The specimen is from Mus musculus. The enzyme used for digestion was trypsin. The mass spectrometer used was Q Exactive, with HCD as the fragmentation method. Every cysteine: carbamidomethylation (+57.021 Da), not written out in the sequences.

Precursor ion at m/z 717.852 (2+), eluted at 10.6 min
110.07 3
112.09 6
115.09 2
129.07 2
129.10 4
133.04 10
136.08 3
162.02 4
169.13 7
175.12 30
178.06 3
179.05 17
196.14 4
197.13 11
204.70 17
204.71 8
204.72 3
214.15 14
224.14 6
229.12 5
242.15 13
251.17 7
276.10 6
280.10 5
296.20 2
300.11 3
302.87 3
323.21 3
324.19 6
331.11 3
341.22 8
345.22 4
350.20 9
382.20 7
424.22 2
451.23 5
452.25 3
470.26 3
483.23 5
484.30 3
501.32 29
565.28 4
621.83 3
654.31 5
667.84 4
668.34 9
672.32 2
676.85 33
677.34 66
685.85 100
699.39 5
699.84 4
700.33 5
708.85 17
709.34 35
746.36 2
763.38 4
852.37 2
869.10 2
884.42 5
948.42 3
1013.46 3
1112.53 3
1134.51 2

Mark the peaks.
y1 at 175.12, y4 at 501.32, y6 at 763.38, y6^2+ at 382.20, y8^2+ at 483.23, b2 at 242.15, b3 at 341.22, b4 at 470.26, b6 at 672.32, y4-17 at 484.30, y6-64 at 699.39, y6-17 at 746.36, y6-64^2+ at 350.20, y8-17 at 948.42, y8-64^2+ at 451.23, b2-18 at 224.14, b3-18 at 323.21, b3-17 at 324.19, b4-18 at 452.25, b6-18 at 654.31, a2 at 214.15, parent-64^2+ at 685.85, parent-18^2+ at 708.85, parent-17^2+ at 709.34, immonium R-17 at 112.09

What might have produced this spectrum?
QLVESDM(ox)N(deam)GLRR
Estimated confidence: 0.99
Other candidates: none